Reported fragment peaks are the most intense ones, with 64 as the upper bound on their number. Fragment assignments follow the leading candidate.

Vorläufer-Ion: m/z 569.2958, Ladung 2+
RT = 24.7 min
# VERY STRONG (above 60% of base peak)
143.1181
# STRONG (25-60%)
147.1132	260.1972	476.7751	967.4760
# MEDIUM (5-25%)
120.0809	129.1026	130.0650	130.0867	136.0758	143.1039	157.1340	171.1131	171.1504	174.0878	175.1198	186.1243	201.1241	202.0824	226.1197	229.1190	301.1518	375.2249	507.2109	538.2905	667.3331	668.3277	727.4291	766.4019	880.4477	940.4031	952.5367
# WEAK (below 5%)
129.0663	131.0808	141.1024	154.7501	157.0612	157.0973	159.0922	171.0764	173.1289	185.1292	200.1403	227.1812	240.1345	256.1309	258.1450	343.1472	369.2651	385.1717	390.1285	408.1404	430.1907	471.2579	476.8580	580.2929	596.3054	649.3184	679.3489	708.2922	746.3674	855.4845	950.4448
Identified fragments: 147.1132 y1, 260.1972 y2, 375.2249 y3, 538.2905 y4, 667.3331 y5, 766.4019 y6, 880.4477 y7, 967.4760 y8, 171.1131 b2, 258.1450 b3, 471.2579 b5, 129.1026 y1-18, 130.0867 y1-17, 649.3184 y5-18, 950.4448 y8-17, 240.1345 b3-18, 143.1181 a2, 173.1289 internal IS-28, 174.0878 internal SN-28, 201.1241 internal IS, 202.0824 internal SN, 229.1190 internal VE, 301.1518 internal SNV, 390.1285 internal EYD-18, 408.1404 internal EYD, 507.2109 internal VEYD, 136.0758 imm Y
Peptide: GISNVEYDLK [very high, 99%]
Molecular formula: C50H80N12O18
Matched intensity: 66%
Backbone bonds with an ion: 8 of 9
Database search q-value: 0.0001
Measured neutral mass: 1136.577 Da

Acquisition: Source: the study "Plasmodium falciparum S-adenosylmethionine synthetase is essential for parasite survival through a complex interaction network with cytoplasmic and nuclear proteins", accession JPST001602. Experimental condition: organism: Plasmodium falciparum; strain: NF54; extract: streptavidin pull-down of biotinylated proteins; method: nanoLC-MS/MS Orbitrap Exploris 480 DDA positive mode. The digest was prepared with trypsin. Fragmentation mode: HCD.